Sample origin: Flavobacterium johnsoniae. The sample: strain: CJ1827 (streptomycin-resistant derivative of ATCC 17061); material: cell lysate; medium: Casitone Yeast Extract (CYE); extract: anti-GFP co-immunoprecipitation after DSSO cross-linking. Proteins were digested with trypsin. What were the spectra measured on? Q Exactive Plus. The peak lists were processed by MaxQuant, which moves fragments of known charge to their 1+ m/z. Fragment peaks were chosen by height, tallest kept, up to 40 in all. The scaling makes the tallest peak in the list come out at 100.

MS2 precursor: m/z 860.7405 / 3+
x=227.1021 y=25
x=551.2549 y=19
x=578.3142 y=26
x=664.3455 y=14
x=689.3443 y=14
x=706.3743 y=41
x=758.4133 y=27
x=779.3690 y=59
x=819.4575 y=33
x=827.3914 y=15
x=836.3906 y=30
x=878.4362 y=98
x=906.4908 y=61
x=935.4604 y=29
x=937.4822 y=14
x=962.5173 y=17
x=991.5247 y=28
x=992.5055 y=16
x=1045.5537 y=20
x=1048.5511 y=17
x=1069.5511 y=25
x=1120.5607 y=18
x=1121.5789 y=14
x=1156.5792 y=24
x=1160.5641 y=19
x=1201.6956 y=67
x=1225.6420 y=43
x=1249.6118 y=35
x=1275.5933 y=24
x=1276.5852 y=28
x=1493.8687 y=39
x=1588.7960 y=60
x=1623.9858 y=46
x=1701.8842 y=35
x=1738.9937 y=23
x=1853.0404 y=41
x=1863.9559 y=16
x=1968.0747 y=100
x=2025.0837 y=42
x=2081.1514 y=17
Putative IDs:
  IGPTTEN[Deamidated]NFSVDFSYSIQTSATAK picked at isotope +1, tentative, 45%
  IGPTTENN[Deamidated]FSVDFSYSIQTSATAK picked at isotope +1, doubtful, 35%
  IGPTTEN[Deamidated]N[Deamidated]FSVDFSYSIQTSATAK, doubtful, 10%
From protein: Type IX secretion system membrane protein PorP/SprF (Fjoh_3951, A5FCV6)
Location: 88-111
Ions assigned for the first candidate: 578.3142: y6, 689.3443: y7-17, 706.3743: y7, 819.4575: y8, 906.4908: y9, 1069.5511: y10, 1156.5792: y11